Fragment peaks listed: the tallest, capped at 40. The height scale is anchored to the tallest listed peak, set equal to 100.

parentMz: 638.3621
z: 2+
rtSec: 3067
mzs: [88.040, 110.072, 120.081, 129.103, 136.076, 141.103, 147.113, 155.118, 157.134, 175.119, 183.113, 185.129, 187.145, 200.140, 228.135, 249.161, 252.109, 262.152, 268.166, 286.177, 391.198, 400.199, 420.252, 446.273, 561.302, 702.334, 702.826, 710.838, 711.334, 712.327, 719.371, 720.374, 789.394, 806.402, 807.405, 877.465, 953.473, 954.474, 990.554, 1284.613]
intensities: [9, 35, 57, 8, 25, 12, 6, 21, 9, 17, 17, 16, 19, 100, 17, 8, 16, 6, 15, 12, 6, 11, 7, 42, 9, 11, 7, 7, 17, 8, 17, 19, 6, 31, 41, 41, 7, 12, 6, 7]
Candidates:
* IATIGATDITATK - 0.90
Theoretical neutral mass: 1274.7082 Da
Mass error: +1.1 ppm
Backbone bonds with an ion: 4 of 12
From protein: Putative lipoprotein (PBR_0184, D8DZX7)
Protein's organism: Segatella baroniae
Observed mass: 1274.710 Da
Ion assignments: immonium D at 88.040, y1-H2O at 129.103, y1 at 147.113, a2 at 157.134, b2 at 185.129, b3-H2O at 268.166, b3 at 286.177, y9 at 877.465, y10 at 990.554

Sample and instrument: Source species: Segatella baroniae B14. Sample details: strain: B14; material: cells; medium: M2-B. The digestion used trypsin. Spectra were recorded on Q Exactive HF using HCD fragmentation.